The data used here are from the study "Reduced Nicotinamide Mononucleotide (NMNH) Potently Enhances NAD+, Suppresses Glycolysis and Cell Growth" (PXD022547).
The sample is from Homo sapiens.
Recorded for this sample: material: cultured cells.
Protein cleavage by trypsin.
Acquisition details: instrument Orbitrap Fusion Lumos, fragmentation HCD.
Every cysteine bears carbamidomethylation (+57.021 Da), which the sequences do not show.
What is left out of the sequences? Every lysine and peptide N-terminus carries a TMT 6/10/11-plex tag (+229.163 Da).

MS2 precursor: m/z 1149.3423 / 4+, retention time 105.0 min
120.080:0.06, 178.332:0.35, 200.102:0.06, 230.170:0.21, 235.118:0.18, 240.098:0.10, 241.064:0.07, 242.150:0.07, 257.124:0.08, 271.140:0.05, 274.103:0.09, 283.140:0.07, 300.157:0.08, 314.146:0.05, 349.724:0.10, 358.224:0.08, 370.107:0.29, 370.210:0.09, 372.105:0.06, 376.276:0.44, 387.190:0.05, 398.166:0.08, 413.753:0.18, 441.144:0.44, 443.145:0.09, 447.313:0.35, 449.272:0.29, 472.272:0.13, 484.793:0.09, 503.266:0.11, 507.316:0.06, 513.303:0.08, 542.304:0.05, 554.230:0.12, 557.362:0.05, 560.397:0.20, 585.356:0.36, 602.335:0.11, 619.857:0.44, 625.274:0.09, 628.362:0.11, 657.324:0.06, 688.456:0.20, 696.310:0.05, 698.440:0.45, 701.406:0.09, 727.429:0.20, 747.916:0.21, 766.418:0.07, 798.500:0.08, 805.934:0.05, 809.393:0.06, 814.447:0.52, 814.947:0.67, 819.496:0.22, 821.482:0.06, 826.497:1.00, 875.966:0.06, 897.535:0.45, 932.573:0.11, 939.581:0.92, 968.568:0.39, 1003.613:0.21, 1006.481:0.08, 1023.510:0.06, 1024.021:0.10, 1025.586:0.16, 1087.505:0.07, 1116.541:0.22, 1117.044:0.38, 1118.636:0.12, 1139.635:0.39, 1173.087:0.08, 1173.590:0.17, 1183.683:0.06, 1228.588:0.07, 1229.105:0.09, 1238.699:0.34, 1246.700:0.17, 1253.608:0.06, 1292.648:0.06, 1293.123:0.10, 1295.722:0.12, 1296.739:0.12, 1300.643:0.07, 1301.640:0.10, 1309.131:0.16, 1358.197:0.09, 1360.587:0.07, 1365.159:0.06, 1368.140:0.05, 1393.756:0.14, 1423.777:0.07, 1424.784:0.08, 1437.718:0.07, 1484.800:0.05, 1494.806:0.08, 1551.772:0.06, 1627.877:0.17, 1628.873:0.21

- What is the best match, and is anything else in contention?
  QNLLQAAGNVGQASGELLQQIGESDTDPHFQDALMQLAK 99%

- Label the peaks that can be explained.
  imm F at 120.080 | int(QA) at 200.102 | cleaved tag at 230.170 | int(PH) at 235.118 | int(LQ) at 242.150 | int(QQ) at 257.124 | int(QAA) at 271.140 | int(SGE) at 274.103 | int(GEL) at 300.157 | int(AAGN) at 314.146 | b1 at 358.224 | int(LQQ) at 370.210 | y1 at 376.276 | int(SGEL) at 387.190 | y2 at 447.313 | b2 at 472.272 | a3 at 557.362 | y3 at 560.397 | b3 at 585.356 | int(PHFQD) at 625.274 | y4 at 688.456 | int(PHFQDA) at 696.310 | b4 at 698.440 | a5 at 798.500 | y12-NH3^2 at 805.934 | y12^2 at 814.447 | y12^2+i at 814.947 | y5 at 819.496 | b5 at 826.497 | b6 at 897.535 | y6 at 932.573 | b7 at 968.568 | y7 at 1003.613 | y16^2 at 1023.510 | y16^2+i at 1024.021 | b8 at 1025.586 | y18^2 at 1116.541 | y18^2+i at 1117.044 | y8 at 1118.636 | b9 at 1139.635 | y19^2 at 1173.087 | y19^2+i at 1173.590 | y20-NH3^2 at 1228.588 | b10 at 1238.699 | y9 at 1246.700 | y21-NH3^2 at 1292.648 | b11 at 1295.722 | y10 at 1393.756 | b12 at 1423.777 | b12+i at 1424.784 | b13 at 1494.806 | y12 at 1627.877 | y12+i at 1628.873

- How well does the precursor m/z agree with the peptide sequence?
  Since the calculated m/z is 1149.3458, the error works out to -3.0 ppm.

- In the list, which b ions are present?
  b1, b2, b3, b4, b5, b6, b7, b8, b9, b10, b11, b12 and b13.

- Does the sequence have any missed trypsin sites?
  None.